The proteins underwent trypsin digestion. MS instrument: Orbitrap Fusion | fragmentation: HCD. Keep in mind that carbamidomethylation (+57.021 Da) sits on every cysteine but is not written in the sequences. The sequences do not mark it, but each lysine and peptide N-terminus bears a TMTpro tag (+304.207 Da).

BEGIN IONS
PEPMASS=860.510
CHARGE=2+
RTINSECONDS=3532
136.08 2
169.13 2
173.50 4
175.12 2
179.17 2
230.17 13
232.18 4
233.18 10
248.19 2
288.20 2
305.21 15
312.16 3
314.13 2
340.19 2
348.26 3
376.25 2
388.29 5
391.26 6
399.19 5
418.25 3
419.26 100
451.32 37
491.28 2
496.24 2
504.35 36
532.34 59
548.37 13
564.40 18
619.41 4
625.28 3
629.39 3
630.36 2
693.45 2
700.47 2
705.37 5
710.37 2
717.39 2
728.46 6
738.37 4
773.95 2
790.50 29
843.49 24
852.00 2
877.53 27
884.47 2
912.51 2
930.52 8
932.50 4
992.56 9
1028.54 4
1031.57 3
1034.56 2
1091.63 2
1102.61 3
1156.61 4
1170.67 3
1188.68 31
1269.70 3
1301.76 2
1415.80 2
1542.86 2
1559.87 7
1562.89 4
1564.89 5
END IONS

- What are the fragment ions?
  m/z 451.32: y(1)
m/z 564.40: y(2)
m/z 693.45: y(3)
m/z 790.50: y(4)
m/z 877.53: y(5)
m/z 992.56: y(6)
m/z 1091.63: y(7)
m/z 1188.68: y(8)
m/z 1301.76: y(9)
m/z 419.26: b(1)
m/z 532.34: b(2)
m/z 629.39: b(3)
m/z 728.46: b(4)
m/z 843.49: b(5)
m/z 930.52: b(6)
m/z 1156.61: b(8)
m/z 1269.70: b(9)
m/z 1170.67: y(8)-H2O
m/z 912.51: b(6)-H2O
m/z 391.26: a(1)
m/z 504.35: a(2)
m/z 700.47: a(4)
m/z 852.00: precursor-NH3^2+
m/z 312.16: PVD internal
m/z 314.13: SPE internal
m/z 340.19: PEL internal
m/z 399.19: PVDS internal
m/z 496.24: PVDSP internal
m/z 625.28: PVDSPE internal
m/z 305.21: intact tag

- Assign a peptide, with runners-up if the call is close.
  NIPVDSPELK
Reliability: near certain, 99%